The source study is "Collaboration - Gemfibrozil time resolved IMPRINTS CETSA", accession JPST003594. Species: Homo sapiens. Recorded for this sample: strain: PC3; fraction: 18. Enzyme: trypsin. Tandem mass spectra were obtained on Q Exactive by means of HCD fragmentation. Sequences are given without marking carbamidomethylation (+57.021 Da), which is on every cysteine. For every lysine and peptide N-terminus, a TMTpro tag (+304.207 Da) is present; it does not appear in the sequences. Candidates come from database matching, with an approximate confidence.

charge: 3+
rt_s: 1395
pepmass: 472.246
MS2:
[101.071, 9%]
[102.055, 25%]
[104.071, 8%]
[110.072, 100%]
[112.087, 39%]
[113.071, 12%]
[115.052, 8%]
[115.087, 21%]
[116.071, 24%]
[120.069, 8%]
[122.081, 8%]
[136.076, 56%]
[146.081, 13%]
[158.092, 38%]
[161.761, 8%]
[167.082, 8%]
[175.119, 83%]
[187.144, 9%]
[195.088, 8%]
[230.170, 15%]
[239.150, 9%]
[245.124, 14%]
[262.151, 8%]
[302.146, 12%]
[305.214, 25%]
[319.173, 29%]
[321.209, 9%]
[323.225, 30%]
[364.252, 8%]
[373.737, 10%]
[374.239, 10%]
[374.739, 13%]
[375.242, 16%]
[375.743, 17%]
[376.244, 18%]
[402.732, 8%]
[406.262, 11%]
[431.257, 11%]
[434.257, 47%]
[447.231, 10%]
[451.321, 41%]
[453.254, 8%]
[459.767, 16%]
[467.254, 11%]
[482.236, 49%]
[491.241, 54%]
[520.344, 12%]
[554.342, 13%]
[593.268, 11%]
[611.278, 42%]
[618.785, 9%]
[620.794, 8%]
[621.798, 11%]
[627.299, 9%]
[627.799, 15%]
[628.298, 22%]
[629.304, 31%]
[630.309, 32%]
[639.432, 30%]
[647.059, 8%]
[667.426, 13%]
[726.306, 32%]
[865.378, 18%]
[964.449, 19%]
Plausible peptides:
  EVRN[Deamidated]EYGSR (99%)
Modified residues: deamidation on N4
Matched intensity: 47%
Backbone bonds with an ion: 7 of 8
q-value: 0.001
Protein: Far upstream element-binding protein 1 (FUBP1, Q96AE4)
Location: 263-271
Neutral mass: 1413.716 Da
Order not shown by the fragments: V2-R3
Ions assigned:
- y(1), 175.119
- imm(Y), 136.076
- y(8)^2+, 491.241
- y(4), 482.236
- b(1), 434.257
- y(5), 611.278
- imm(R-17), 112.087
- y(1)-17, 158.092
- y(6), 726.306
- y(3), 319.173
- whole tag, 305.214
- imm(E), 102.055
- y(8)-17, 964.449
- y(7)-17, 865.378
- y(2)-17, 245.124
- y(3)-17, 302.146
- y(5)-18, 593.268
- b(5)^2+, 467.254
- a(1), 406.262
- b(4)^2+, 402.732
- y(2), 262.151